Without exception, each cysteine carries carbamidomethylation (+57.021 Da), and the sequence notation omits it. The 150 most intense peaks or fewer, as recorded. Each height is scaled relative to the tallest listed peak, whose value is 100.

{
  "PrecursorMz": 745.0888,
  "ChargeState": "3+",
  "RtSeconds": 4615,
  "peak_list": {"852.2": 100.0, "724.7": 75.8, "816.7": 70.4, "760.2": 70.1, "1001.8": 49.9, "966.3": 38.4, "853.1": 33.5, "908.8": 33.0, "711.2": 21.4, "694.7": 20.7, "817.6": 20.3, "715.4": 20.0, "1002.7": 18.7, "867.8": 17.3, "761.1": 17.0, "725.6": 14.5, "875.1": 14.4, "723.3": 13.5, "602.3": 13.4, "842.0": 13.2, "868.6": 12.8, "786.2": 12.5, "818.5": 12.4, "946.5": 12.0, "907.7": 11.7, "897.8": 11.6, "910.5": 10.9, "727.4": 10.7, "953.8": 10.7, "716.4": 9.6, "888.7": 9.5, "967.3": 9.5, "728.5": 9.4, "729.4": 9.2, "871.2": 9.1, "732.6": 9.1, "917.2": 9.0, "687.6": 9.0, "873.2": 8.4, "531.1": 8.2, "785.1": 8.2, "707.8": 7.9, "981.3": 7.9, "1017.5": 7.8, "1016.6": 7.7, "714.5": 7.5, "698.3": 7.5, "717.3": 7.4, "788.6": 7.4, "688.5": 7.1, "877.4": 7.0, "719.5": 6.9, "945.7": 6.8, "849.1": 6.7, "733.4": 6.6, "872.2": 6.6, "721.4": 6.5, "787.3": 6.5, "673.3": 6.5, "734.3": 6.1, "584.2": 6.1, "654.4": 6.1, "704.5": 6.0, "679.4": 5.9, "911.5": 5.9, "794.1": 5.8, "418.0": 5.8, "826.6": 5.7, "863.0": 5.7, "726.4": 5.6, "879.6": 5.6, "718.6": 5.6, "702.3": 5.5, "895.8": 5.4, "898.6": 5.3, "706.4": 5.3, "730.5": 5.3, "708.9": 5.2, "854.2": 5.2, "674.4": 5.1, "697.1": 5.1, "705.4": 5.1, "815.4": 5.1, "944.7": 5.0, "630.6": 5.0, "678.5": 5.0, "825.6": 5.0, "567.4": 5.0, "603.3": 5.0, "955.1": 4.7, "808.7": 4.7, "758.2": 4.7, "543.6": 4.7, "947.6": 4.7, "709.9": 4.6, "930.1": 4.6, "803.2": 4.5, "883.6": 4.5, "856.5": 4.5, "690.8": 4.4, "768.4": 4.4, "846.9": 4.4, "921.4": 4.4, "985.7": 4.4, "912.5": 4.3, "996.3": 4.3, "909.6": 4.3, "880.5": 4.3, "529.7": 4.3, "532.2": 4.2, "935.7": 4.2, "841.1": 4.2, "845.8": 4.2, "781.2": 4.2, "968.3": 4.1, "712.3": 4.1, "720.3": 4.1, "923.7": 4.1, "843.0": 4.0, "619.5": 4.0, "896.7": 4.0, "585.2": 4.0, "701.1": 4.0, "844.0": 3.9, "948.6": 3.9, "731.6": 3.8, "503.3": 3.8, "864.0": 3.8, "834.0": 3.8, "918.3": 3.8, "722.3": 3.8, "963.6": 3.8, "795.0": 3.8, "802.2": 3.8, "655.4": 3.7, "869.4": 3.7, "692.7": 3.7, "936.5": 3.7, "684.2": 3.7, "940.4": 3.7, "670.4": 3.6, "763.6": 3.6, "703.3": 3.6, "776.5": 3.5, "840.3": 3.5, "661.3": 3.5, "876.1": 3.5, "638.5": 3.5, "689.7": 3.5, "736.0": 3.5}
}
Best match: CAADLALAPLGDAQLVLLRPR - 0.99
Modified residues: only the fixed ones
Molecular formula: C98H169N29O28S
Precursor mass error: +1.5 ppm
Matched intensity: 36%
Bonds covered: 8 of 20
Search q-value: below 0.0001
From protein: Probable peptidyl-tRNA hydrolase (Ptrh1, Q8BW00)
Species: Mus musculus
Observed mass: 2232.245 Da
Identified fragments: 531.1 is b5, 602.3 is b6, 603.3 is b6 M+1, 654.4 is y5, 715.4 is b7, 716.4 is b7 M+1, 724.7 is y13(2+), 760.2 is y14(2+), 786.2 is b8, 787.3 is b8 M+1, 816.7 is y15(2+), 852.2 is y16(2+), 908.8 is y17(2+), 966.3 is y18(2+), 1001.8 is y19(2+)

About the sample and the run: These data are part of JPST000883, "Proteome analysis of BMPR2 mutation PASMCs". The biological source of the sample is Mus musculus. Proteomic LC-MS/MS on an Orbitrap Fusion with CID fragmentation. The sample: material: pulmonary artery smooth muscle cells; treatment: hypoxia. Digested with trypsin. The instrument was Orbitrap Fusion ETD. Low-resolution MS/MS; allow 0.5 m/z on fragment masses.